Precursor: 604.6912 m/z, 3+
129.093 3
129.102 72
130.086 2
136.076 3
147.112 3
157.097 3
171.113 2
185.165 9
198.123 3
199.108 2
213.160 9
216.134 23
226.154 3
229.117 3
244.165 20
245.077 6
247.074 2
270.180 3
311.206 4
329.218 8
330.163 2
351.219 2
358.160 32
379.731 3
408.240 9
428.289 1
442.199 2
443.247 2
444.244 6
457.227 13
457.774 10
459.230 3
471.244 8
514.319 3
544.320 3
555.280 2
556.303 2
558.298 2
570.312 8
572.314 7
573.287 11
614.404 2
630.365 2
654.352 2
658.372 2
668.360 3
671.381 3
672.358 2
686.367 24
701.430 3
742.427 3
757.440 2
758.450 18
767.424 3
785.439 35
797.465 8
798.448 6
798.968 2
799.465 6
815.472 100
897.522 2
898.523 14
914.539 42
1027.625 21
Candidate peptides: {"SKIDEIVLVGGSTRIPK": "99%"}
Modified residues: none | Chemical formula: C80H142N22O25 | Monoisotopic mass: 1811.0516 Da | Mass error: +0.1 ppm | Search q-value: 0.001 | Protein match: Endoplasmic reticulum chaperone BIP (PF3D7_0917900, Q8I2X4) | Position in protein: 351-367 | Protein's organism: Plasmodium falciparum | Order taken from the database: S1-K2, T13-I15
Annotation: 815.472 y8; 129.102 y1-H2O; 914.539 y9; 785.439 b7; 358.160 internal-IDE; 686.367 b6; 216.134 b2; 1027.625 y10; 244.165 y2; 758.450 y7; 898.523 b8; 457.227 internal-DEIV; 573.287 b5; 457.774 y9^2+; 213.160 internal-IV; 408.240 y8^2+; 185.165 internal-IV-CO; 329.218 b3; 797.465 y8-H2O; 471.244 internal-IDEI; 245.077 internal-DE; 798.448 y8-NH3; 444.244 b4; 311.206 b3-H2O; 701.430 y6; 270.180 internal-LVG; 379.731 y7^2+; 514.319 y10^2+; 198.123 b2-H2O; 229.117 internal-ID; 147.112 y1; 226.154 y2-H2O; 742.427 y14^2+; 668.360 b6-H2O; 157.097 internal-VG; 767.424 b7-H2O; 555.280 b5-H2O; 757.440 a7; 658.372 a6; 199.108 b2-NH3; 897.522 y9-NH3; 798.968 y15^2+; 614.404 y5; 351.219 y6^2+; 130.086 y1-NH3

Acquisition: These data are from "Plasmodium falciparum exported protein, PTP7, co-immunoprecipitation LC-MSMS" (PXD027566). The sample derives from Plasmodium falciparum 3D7. The sample: material: infected red blood cells, mid-trophozoite stage; genotype: PTP7-GFP endogenous tag; treatment: GFP-Trap pull-down of PTP7-GFP; time: mid-trophozoite stage; medium: RPMI 1640 with human serum and AlbuMAX II, human red blood cells; extract: co-immunoprecipitation eluate (GFP-Trap). Enzymatic digestion was performed using trypsin. The peptides were measured on Q Exactive HF.